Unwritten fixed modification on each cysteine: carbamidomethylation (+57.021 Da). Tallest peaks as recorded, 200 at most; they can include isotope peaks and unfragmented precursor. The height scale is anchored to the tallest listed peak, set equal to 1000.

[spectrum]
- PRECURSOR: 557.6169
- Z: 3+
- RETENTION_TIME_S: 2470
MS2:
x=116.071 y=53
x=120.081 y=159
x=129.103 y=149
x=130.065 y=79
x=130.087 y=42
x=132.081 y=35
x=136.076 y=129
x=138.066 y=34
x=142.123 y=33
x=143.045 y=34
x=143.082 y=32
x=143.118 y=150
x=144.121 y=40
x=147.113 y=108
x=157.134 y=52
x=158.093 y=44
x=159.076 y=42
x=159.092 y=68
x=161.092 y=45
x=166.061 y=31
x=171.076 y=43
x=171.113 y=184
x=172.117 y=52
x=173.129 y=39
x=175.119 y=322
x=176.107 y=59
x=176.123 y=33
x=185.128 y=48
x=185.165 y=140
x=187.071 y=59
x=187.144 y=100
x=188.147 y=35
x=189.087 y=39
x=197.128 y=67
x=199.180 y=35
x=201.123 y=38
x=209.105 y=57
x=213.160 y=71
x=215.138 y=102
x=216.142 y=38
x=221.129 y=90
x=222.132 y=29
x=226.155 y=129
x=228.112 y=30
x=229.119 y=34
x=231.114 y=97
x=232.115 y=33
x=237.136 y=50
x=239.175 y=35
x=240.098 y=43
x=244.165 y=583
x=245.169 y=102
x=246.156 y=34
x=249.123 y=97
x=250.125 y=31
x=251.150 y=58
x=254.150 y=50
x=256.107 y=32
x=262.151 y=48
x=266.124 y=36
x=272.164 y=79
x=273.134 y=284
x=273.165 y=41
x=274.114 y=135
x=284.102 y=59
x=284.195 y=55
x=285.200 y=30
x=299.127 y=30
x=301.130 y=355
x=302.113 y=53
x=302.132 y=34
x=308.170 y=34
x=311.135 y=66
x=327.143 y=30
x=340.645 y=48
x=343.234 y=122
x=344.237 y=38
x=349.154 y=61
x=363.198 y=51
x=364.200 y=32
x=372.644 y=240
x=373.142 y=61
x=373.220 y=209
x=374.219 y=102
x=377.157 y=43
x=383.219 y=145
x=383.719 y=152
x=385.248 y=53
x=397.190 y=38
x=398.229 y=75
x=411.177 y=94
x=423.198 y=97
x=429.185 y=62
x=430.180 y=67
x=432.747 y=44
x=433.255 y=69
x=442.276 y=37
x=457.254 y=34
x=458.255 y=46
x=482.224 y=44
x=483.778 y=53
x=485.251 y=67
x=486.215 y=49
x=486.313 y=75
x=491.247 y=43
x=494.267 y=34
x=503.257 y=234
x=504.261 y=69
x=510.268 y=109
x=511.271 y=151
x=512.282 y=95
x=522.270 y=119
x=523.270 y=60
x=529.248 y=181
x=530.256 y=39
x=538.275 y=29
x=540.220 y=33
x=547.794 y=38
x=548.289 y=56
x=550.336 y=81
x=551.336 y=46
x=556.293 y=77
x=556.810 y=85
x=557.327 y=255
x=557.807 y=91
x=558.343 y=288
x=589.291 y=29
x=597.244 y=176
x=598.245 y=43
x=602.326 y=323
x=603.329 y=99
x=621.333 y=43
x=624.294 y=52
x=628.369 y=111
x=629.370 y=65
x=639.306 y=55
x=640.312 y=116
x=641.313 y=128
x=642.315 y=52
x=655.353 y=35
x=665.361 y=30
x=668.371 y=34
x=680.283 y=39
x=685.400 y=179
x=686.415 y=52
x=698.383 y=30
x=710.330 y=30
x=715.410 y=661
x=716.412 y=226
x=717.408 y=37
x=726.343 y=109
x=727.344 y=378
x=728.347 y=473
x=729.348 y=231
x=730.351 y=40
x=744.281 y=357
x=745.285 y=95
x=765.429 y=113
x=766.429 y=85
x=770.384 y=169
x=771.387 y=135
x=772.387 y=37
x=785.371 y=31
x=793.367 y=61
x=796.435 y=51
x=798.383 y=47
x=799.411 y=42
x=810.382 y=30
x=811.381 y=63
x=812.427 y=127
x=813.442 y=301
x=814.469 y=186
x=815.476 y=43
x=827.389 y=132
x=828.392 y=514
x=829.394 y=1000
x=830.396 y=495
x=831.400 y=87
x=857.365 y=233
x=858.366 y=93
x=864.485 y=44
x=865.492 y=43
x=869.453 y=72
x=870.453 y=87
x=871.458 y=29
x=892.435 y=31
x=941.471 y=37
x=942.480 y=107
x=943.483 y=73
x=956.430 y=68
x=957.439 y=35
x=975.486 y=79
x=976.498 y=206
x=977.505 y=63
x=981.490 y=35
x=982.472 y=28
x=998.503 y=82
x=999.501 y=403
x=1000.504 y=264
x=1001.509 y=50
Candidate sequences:
- HLCADM(+15.99)LVLVEQAR	99%
Modified residues: oxidation on M6
Error: +0.5 ppm
Intensity explained: 20%
Bonds covered: 10 of 13
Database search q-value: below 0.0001
Protein match: Acyl-CoA dehydrogenase (FRAAL0379, Q0RTP3)
Protein positions: 324-337
Precursor neutral mass: 1669.829 Da
Residues the ladder does not order: H1-L2, A4-D5, E11-Q12
Assignments: 158.093 is y1-NH3, 175.119 is y1, 176.123 is y1 13C, 246.156 is y2, 251.150 is b2, 299.127 is b5++, 372.644 is b6++, 373.142 is b6++ 13C, 411.177 is b3, 429.185 is b7++, 485.251 is y4-H2O, 503.257 is y4, 504.261 is y4 13C, 597.244 is b5, 598.245 is b5 13C, 602.326 is y5, 603.329 is y5 13C, 640.312 is b11-H2O++, 680.283 is b6-CH4SO, 698.383 is y6-NH3, 715.410 is y6, 716.412 is y6 13C, 744.281 is b6, 745.285 is b6 13C, 793.367 is b7-CH4SO, 857.365 is b7, 858.366 is b7 13C, 892.435 is b8-CH4SO, 956.430 is b8, 957.439 is b8 13C

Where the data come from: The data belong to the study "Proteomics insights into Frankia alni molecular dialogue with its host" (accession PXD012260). The sample is from Frankia alni ACN14a. The sample: strain: ACN14a. Proteins were cut into peptides with trypsin. The mass spectrometer was Q Exactive.